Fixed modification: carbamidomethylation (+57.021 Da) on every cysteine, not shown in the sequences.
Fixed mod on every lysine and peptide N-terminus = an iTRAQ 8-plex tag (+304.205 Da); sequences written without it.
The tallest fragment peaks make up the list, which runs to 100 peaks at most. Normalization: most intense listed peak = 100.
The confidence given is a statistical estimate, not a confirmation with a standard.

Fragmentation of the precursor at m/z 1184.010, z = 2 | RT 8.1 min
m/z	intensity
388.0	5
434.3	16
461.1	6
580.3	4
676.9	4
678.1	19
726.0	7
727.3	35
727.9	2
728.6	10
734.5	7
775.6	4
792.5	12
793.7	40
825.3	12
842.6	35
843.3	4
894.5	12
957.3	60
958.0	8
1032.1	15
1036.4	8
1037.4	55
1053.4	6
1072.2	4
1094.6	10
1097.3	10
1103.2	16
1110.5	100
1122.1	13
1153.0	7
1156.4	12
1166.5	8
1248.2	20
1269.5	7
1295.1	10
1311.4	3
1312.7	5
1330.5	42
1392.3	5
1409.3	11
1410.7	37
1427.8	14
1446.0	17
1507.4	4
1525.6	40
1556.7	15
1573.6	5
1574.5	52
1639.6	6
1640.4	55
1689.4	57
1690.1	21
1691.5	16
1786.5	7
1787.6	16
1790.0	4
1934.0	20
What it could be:
#1 EEDDEDEEDDDFKE	99%
Mods: only the fixed ones | Molecular formula: C83[13C]14H143N21[15N]2O45 | Cleavages seen: 10 of 13 | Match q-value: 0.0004 | Source protein: Histone H2A.Z-specific chaperone CHZ1 (CHZ1, P40019) | Measured neutral mass: 2366.005 Da | Stretches of unproven order: E2-D3, E5-D6, E8-D9
What each peak is: b_1+ = 434.3 | y_2+ = 580.3 | b_3+ = 678.1 | y_3+ = 727.3 | y_4-NH3+ = 825.3 | y_4+ = 842.6 | y_5+ = 957.3 | b_6+ = 1037.4 | b_13++ = 1110.5 | b_7+ = 1166.5 | y_8-H2O+ = 1312.7 | y_8+ = 1330.5 | b_9-H2O+ = 1392.3 | b_9+ = 1410.7 | b_10-H2O+ = 1507.4 | b_10+ = 1525.6 | y_10-H2O+ = 1556.7 | y_10+ = 1574.5 | b_11+ = 1640.4 | y_11+ = 1689.4 | y_12-H2O+ = 1786.5 | b_12+ = 1787.6 | y_13+ = 1934.0

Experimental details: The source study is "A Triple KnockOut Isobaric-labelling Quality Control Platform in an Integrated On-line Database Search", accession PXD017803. The sample under study is from Saccharomyces cerevisiae. Proteolysis was carried out with trypsin. MS/MS fragmentation: CID. MS2 resolution: low (0.5 m/z tolerance).